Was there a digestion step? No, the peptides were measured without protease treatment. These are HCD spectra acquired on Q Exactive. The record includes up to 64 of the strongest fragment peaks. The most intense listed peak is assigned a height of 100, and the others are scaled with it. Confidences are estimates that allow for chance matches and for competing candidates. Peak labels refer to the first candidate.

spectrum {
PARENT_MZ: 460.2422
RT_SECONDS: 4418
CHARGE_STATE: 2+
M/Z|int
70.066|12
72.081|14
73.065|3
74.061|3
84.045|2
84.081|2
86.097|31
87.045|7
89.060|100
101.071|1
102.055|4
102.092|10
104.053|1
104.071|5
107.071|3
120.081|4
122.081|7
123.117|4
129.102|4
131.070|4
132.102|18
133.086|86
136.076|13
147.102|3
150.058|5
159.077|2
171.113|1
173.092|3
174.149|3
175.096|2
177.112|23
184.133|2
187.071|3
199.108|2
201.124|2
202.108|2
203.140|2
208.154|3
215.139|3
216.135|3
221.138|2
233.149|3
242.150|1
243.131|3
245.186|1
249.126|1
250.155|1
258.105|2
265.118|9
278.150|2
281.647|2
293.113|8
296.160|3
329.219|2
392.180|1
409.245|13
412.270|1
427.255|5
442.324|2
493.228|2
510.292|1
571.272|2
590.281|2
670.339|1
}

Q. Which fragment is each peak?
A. immonium P (70.066); immonium V (72.081); immonium T (74.061); immonium E-H2O (84.045); immonium L/I (86.097); immonium E (102.055); y1 (132.102); immonium Y (136.076); y2-H2O (215.139); y2 (233.149); a2 (265.118); int(TPP-H2O) (278.150); b2 (293.113); int(TPP) (296.160); b3 (392.180); y4-H2O (409.245); y4 (427.255); b4 (493.228); y5-H2O (510.292); b5 (590.281)

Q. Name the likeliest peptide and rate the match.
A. YEVTPPTL
ID confidence: 99%

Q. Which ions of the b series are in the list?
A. b2, b3, b4 and b5.